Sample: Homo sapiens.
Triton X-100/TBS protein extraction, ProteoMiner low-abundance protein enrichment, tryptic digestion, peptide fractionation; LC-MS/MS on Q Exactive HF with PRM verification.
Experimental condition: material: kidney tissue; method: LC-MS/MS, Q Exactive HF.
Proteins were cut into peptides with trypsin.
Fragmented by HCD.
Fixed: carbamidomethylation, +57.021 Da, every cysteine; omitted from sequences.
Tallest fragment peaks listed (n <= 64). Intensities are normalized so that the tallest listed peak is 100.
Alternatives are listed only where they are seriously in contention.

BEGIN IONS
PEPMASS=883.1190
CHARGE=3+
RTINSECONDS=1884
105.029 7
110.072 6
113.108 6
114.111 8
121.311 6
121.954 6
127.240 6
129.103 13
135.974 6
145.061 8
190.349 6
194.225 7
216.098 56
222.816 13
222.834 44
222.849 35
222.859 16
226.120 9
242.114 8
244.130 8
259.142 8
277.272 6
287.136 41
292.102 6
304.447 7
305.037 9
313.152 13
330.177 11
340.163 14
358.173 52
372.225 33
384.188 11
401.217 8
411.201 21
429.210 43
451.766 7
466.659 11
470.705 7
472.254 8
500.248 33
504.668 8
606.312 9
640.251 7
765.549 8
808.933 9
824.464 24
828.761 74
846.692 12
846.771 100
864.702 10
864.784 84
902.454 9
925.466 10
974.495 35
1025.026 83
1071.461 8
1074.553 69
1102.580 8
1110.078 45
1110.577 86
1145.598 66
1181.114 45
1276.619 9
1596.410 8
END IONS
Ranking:
- SGAAAAAVTTETAQ(deam)HAQGAKPQVQPQK - 50%
- SGAAAAAVTTETAQHAQ(deam)GAKPQVQPQK - 35%
Positional isomers that this scan does not fully resolve.
Source protein: Ferrochelatase, mitochondrial (FECH, P22830)
Organism: Homo sapiens
Measured neutral mass: 2646.335 Da
Ions assigned, taking the likeliest candidate: 372.225: y3 +PQK, 824.464: y7, 808.933: y15^2, 974.495: y18^2 +TET, 1025.026: y19^2 +T, 1110.078: y21^2 +AV, 1145.598: y22^2 +A, 1181.114: y23^2 +A, 145.061: b2 +SG, 216.098: b3 +A, 287.136: b4 +A, 358.173: b5 +A, 429.210: b6 +A, 500.248: b7 +A, 129.103: y1-18, 340.163: b5-18, 411.201: b6-18, 259.142: a4, 330.177: a5, 401.217: a6, 472.254: a7, 226.120: internal PQ, 110.072: imm. H, 1110.577: y21^2+i